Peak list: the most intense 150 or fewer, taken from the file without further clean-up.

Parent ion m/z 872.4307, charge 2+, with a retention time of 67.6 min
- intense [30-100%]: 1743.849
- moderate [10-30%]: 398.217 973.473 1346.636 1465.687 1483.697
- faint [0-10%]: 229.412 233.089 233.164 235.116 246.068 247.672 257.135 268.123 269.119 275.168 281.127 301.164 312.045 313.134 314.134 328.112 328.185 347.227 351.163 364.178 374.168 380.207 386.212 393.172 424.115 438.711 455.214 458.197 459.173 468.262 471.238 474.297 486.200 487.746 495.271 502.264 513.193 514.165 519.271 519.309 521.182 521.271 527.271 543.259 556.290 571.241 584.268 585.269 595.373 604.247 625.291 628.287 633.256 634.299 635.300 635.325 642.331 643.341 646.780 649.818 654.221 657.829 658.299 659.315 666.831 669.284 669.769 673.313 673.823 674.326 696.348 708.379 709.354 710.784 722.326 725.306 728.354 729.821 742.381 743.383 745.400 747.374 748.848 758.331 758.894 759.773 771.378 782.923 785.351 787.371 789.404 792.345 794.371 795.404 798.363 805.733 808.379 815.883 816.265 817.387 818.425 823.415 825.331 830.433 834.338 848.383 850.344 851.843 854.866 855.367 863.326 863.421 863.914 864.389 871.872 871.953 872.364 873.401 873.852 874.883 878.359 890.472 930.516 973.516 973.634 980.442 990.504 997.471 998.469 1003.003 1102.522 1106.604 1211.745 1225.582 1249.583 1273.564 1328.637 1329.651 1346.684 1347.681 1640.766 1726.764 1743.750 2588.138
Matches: {"LFHPFEPEIDAC(cam)IR": "99%"}
Modified residues: carbamidomethylation on C12; Backbone bonds with an ion: 10 of 13; Residues whose order the peaks leave open: A11-R14
Fragment matches: 519.271 = y4; 634.299 = y5; 747.374 = y6; 438.711 = y7²⁺; 973.473 = y8; 1102.522 = y9; 1249.583 = y10; 625.291 = y10²⁺; 1346.636 = y11; 673.823 = y11²⁺; 1483.697 = y12; 815.883 = y13²⁺; 398.217 = b3; 495.271 = b4; 642.331 = b5; 771.378 = b6; 997.471 = b8; 1225.582 = b10; 1328.637 = y11-H2O; 1465.687 = y12-H2O; 380.207 = b3-H2O; 233.164 = a2; 743.383 = a6; 863.421 = prec-H2O²⁺; 863.914 = prec-NH3²⁺; 1743.849 = prec; 235.116 = internal-HP; 374.168 = internal-PFE; 455.214 = internal-PEID; 674.326 = y11²⁺ M+1; 998.469 = b8 M+1

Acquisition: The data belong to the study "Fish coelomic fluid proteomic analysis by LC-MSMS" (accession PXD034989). The digest was prepared with trypsin. Measurements were performed with timsTOF Pro as the instrument.